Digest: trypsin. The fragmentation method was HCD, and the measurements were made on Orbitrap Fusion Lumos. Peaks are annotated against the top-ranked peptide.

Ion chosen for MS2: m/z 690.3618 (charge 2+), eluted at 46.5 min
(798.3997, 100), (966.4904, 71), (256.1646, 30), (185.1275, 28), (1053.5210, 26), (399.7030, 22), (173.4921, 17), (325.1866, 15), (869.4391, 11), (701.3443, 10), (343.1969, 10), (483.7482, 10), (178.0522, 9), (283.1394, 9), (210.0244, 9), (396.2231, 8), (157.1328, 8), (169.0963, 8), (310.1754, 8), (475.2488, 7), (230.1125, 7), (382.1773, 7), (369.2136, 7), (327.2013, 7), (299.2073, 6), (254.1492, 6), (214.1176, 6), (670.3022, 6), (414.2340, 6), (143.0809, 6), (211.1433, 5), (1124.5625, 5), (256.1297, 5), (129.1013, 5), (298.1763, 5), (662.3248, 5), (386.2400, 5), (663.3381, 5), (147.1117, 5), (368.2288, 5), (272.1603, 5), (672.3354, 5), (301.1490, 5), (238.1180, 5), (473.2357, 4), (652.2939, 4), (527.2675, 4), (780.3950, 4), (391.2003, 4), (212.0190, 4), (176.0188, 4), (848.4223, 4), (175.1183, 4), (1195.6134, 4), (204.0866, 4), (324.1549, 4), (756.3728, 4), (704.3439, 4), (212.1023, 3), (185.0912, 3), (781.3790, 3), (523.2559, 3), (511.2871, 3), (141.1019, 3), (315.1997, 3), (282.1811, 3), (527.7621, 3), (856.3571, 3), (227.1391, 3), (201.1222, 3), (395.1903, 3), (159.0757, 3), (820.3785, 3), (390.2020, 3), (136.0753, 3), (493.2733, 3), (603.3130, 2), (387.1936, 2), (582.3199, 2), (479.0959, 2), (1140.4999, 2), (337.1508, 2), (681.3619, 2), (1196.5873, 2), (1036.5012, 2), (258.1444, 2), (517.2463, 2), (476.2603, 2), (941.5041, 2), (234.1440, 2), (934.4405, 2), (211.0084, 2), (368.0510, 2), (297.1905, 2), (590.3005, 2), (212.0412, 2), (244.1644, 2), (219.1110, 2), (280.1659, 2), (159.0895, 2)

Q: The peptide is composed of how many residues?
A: 14 amino acid residues.

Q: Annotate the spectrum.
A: 147.1117 = y1; 475.2488 = y4; 701.3443 = y6; 798.3997 = y7; 399.7030 = y7^2; 869.4391 = y8; 966.4904 = y9; 483.7482 = y9^2; 1053.5210 = y10; 527.2675 = y10^2; 1124.5625 = y11; 1195.6134 = y12; 185.1275 = b2; 256.1646 = b3; 327.2013 = b4; 414.2340 = b5; 511.2871 = b6; 582.3199 = b7; 129.1013 = y1-H2O; 258.1444 = y2-H2O; 387.1936 = y3-NH3; 780.3950 = y7-H2O; 781.3790 = y7-NH3; 1036.5012 = y10-NH3; 396.2231 = b5-H2O; 493.2733 = b6-H2O; 157.1328 = a2; 299.2073 = a4; 386.2400 = a5; 681.3619 = prec-H2O^2; 141.1019 = int. PA-CO; 143.0809 = int. AA; 159.0757 = int. AS; 169.0963 = int. PA; 185.0912 = int. SP; 212.1023 = int. AAS-H2O; 214.1176 = int. AAA; 230.1125 = int. AAS; 238.1180 = int. ASP-H2O; 256.1297 = int. ASP; 301.1490 = int. AAAS; 324.1549 = int. PPE; 395.1903 = int. APPE; 652.2939 = int. PPEAQE

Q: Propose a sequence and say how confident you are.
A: LAAASPAPPEAQEK, 99%

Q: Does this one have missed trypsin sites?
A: The peptide contains none.

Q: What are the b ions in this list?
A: b2, b3, b4, b5, b6 and b7.

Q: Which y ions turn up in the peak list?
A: y1, y4, y6, y7, y8, y9, y10, y11 and y12.

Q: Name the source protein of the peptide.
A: Cytochrome c oxidase copper chaperone (Cox17, P56394), residues 4 to 17.